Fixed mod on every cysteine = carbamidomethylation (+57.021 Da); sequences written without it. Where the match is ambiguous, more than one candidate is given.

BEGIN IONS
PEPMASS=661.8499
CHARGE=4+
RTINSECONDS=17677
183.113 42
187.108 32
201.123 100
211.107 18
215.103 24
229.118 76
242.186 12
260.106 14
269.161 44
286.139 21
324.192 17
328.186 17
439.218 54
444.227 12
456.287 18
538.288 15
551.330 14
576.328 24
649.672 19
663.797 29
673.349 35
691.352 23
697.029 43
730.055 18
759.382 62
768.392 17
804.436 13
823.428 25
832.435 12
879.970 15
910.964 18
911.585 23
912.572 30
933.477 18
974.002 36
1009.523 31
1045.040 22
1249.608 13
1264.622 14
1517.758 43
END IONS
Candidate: EVLDVAAGMIKPGVTTEEIDHAVHL (0.99)
Modifications: none
Molecular formula: C116H190N30O38S
Monoisotopic mass: 2643.3578 Da
Precursor error: +4.8 ppm
Bond coverage: 15 of 24
Measured neutral mass: 2643.370 Da
Stretches of unproven order: E1-V2, G8-M9, P12-V14, T15-E17, H21-V23, H24-L25
Matched peaks: 187.108 DV-CO internal, 201.123 a2, 211.107 b2-H2O, 215.103 DV internal, 229.118 b2, 242.186 IK internal, 260.106 AGM internal, 269.161 y2, 286.139 DVA internal, 324.192 b3-H2O, 328.186 VLD internal, 439.218 b4-H2O, 538.288 b5-H2O, 576.328 y5, 649.672 y18(3+), 673.349 y19(3+), 691.352 y6, 697.029 y20(3+), 730.055 y21(3+), 759.382 y14(2+), 768.392 y22(3+), 804.436 y7, 823.428 y15(2+), 879.970 y16(2+), 933.477 y8, 974.002 y18(2+), 1009.523 y19(2+), 1045.040 y20(2+), 1264.622 y11, 1517.758 y14

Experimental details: Biological source: Homo sapiens. Conditions of this sample: material: cell lysate tryptic digest; method: 1D RP UHPLC-MS/MS, 480 min gradient. Fragmentation by HCD.